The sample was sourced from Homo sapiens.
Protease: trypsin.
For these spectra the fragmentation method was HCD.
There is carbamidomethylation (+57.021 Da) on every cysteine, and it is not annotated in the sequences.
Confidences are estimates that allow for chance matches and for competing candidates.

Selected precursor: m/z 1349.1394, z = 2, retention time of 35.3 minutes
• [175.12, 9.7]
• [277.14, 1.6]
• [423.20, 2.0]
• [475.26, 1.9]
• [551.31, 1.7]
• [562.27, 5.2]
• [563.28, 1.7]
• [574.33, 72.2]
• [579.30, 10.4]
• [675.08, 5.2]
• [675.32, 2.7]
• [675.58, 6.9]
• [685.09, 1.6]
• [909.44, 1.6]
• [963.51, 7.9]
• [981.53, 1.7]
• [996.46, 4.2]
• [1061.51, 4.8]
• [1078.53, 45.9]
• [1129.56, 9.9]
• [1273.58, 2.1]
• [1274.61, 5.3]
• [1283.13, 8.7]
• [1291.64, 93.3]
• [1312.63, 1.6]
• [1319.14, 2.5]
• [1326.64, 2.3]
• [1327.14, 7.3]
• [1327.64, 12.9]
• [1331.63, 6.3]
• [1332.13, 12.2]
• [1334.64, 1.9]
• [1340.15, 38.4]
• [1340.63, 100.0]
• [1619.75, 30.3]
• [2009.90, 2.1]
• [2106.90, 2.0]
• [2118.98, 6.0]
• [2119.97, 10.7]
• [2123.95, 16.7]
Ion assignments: y1 +R (175.12) | y5 (475.26) | y6 +V (574.33) | y9 +YGD (909.44) | y10 +S (996.46) | y12 +YN (1273.58) | y15 +FAQ (1619.75) | y20 (2118.98) | y24^2 (1291.64) | b4 (423.20) | b5 +R (579.30) | b9 (963.51) | b10 +D (1078.53) | b19 (2123.95) | y24-17^2 (1283.13) | b5-17 (562.27) | b10-17 (1061.51) | b19-17 (2106.90) | a5 (551.31) | precursor-18^2 (1340.15) | precursor-17^2 (1340.63) | y20 M+1 (2119.97)
Best candidate: N[Deamidated]GLHRPVSTDFAQYNSYGDVSGGVR [0.90]
Modified residues: deamidation on N1; Theoretical neutral mass: 2696.2579 Da; Bonds covered: 11 of 24; Protein match: Actin-binding LIM protein 1 (ABLIM1, O14639); Location: 662-686; Order taken from the database: G2-H4, P6-T9, F11-Q13, Y14-N15, Y17-D19, S21-V24